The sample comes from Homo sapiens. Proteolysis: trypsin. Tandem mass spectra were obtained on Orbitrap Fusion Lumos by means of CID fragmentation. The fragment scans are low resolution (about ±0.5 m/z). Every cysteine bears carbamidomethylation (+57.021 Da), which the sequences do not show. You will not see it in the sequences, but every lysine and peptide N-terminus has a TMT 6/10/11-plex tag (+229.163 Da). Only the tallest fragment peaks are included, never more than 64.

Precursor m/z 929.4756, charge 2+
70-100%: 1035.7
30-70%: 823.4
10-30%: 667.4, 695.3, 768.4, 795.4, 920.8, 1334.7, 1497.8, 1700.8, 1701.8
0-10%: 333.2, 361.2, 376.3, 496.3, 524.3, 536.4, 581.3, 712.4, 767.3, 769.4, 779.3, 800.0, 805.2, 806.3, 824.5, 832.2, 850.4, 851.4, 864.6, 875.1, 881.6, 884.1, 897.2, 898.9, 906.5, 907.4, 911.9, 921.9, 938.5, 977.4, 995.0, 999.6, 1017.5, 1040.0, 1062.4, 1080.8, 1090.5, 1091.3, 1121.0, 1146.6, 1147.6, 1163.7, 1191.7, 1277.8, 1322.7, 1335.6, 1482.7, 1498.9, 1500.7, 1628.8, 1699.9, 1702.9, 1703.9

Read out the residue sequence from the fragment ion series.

The precursor ion at m/z 929.4756 carries charge 2+, so its neutral mass is 1856.937 Da.

Series: y; read from: C-terminus; start: water plus a proton (19.018):
y1 376.3: +357.3 = K(+229.16)
y2 536.4: +160.1 = C(+57.02)
y3 667.4: +131.0 = M
y4 768.4: +101.0 = T
y5 881.6: +113.2 = L/I
y6 938.5: +56.9 = G
y7 1035.7: +97.2 = P
y9 1277.8: +242.1 = tentatively E + L/I, or N + Q, order unknown
y10 1334.7: +56.9 = G
y11 1497.8: +163.1 = Y
Step from the last y ion to MH+: 360.1 = M with the terminal +229.16

b ions: N-terminus first, starting mass one proton (1.007):
b1 361.2: +360.2 = M with the terminal +229.16
b2 524.3: +163.1 = Y
b3 581.3: +57.0 = G
b4 695.3: +114.0 = N
b5 823.4: +128.1 = Q
b7 977.4: +154.0 = tentatively G + P, order unknown
b8 1090.5: +113.1 = L/I
b9 1191.7: +101.2 = T
b10 1322.7: +131.0 = M
b11 1482.7: +160.0 = C(+57.02)
Final b -> MH+ less water: 357.2 = K(+229.16)

The match is the peptide MYGNQPGLTMCK. Its calculated mass is 1856.935 Da. The steps do not tell L from I, so the letters chosen there are not shown by the ladders.

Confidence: 0.99
Fragment assignments: 376.3 (y1), 536.4 (y2), 667.4 (y3), 768.4 (y4), 881.6 (y5), 938.5 (y6), 1035.7 (y7), 1277.8 (y9), 1334.7 (y10), 1497.8 (y11), 361.2 (b1), 524.3 (b2), 581.3 (b3), 695.3 (b4), 823.4 (b5), 977.4 (b7), 1090.5 (b8), 1191.7 (b9), 1322.7 (b10), 1482.7 (b11), 1017.5 (y7-18), 1146.6 (y8-17), 806.3 (b5-17), 333.2 (a1), 496.3 (a2), 795.4 (a5), 920.8 (prec-18^2), 769.4 (y4+i), 824.5 (b5+i), 1147.6 (y8-17+i), 1335.6 (y10+i), 1498.9 (y11+i)